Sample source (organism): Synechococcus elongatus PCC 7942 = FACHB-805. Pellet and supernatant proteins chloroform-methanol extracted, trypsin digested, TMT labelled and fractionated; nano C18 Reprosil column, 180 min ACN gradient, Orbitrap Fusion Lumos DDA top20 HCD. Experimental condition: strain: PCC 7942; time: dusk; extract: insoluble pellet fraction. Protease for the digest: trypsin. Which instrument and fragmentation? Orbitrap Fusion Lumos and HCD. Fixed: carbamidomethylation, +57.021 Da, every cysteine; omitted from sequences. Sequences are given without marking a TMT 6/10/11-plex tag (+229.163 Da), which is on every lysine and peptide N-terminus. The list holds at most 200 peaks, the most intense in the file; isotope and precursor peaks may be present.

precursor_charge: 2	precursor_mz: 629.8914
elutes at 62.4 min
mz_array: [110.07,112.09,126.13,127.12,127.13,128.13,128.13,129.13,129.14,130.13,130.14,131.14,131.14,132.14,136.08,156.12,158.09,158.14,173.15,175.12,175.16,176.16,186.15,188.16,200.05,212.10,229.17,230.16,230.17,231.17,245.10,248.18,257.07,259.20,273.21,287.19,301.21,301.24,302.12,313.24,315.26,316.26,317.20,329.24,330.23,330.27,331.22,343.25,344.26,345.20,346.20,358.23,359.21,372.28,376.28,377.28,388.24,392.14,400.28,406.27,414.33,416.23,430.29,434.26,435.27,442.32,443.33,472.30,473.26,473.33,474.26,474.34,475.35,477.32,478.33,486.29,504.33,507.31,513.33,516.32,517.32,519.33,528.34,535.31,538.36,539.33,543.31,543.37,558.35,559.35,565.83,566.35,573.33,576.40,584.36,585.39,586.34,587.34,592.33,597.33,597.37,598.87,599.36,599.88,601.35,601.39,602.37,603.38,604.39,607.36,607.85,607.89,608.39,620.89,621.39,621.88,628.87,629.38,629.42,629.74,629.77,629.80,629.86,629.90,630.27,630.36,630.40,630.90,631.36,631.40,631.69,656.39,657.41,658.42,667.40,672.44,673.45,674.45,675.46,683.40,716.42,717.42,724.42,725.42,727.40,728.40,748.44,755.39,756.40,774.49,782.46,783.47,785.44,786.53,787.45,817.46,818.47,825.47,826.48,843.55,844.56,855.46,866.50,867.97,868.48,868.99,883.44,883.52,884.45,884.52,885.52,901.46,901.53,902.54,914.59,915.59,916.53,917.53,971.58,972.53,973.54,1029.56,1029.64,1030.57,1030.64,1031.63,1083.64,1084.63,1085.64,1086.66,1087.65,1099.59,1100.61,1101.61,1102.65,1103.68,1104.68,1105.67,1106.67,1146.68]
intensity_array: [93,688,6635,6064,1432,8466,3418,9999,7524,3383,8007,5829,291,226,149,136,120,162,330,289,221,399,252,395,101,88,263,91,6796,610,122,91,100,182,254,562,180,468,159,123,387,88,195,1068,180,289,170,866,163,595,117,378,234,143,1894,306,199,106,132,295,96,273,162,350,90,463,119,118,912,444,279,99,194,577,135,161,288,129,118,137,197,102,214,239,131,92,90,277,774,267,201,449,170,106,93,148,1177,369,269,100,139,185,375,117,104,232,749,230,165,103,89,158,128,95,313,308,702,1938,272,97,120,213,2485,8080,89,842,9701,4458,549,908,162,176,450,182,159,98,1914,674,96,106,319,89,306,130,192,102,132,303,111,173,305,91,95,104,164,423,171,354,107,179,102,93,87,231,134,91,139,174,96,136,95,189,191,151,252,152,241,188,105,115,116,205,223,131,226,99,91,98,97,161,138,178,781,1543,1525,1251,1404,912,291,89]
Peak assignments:
129.13 reporter
630.40 p^2 isotope
128.13 reporter
629.90 p^2
130.14 reporter
129.14 reporter
230.17 whole tag
126.13 reporter
127.12 reporter
131.14 reporter
630.90 p^2 2nd isotope
128.13 reporter
130.13 reporter
673.45 y4
376.28 y1
127.13 reporter
586.34 b4
473.26 b3
631.40 p^2 3rd isotope
558.35 a4
674.45 y4 isotope
231.17 whole tag isotope
345.20 b1
477.32 y2
587.34 b4 isotope
377.28 y1 isotope
782.46 b6
131.14 reporter
474.26 b3 isotope
416.23 b2
559.35 a4 isotope
914.59 y7
132.14 reporter isotope
388.24 a2
317.20 a1
843.55 y6
883.52 b7
915.59 y7 isotope
884.52 b7 isotope
478.33 y2 isotope
346.20 b1 isotope
576.40 y3
683.40 b5
786.53 y5
844.56 y6 isotope
675.46 y4 2nd isotope
620.89 p-H2O^2
885.52 b7 2nd isotope
783.47 b6 isotope
Putative IDs:
1. DAGLPVTK 0.99
Mods: only the fixed ones | Formula: C51[13C]8H101N11[15N]2O16 | Theoretical neutral mass: 1257.7698 Da | Error: -1.3 ppm | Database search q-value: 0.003 | Source protein: Putative thiosulfate sulfurtransferase (rhdA, P27477) | Residues: 159-166 | Protein's organism: Synechococcus elongatus | Measured neutral mass: 1257.768 Da
Likely interfering peptide: LVTNPEK (2+, m/z 629.89): b2 442.32, b3 543.37, y3 602.37, b4 657.41, y4 716.42, y5 817.46, y6 916.53